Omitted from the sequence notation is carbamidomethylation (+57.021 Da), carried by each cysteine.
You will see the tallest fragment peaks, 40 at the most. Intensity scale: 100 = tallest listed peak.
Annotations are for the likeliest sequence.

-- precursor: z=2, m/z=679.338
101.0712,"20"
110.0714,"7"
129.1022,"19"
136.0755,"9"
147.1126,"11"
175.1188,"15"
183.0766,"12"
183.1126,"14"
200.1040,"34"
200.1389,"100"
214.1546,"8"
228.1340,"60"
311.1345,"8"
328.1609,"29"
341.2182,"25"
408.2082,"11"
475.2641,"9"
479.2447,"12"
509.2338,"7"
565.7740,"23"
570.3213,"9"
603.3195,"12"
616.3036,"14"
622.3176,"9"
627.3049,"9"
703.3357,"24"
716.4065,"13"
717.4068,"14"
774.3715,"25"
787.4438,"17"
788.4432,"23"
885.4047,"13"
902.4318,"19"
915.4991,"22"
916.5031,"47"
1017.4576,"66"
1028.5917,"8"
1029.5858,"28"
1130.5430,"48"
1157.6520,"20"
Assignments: {"147.11": "y1 +K", "408.21": "y4 +SSS", "479.24": "y5 +A", "616.30": "y6 +H", "703.34": "y7 +S", "774.37": "y8 +A", "902.43": "y9 +Q", "1017.46": "y10 +D", "509.23": "y10 2+", "1130.54": "y11 +L", "565.77": "y11 2+", "622.32": "y12 2+ +L", "228.13": "b2 +NL", "341.22": "b3 +L", "129.10": "y1-H2O", "885.40": "y9-NH3", "200.14": "a2", "200.10": "int QA", "101.07": "imm(Q)", "110.07": "imm(H)"}
First choice: NLLDQASHASSSK, probability 99%
Modifications: none
Monoisotopic mass: 1356.6634 Da
Cleavages seen: 10 of 12
Source protein: Transient receptor potential cation channel subfamily M member 4 (Trpm4, Q7TN37)

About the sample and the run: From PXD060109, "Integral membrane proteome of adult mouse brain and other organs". The origin of the sample is Mus musculus. Recorded for this sample: genotype: wild type; material: intestine; extract: integral membrane fraction (carbonate-extracted); time: adult. For digestion, trypsin was used.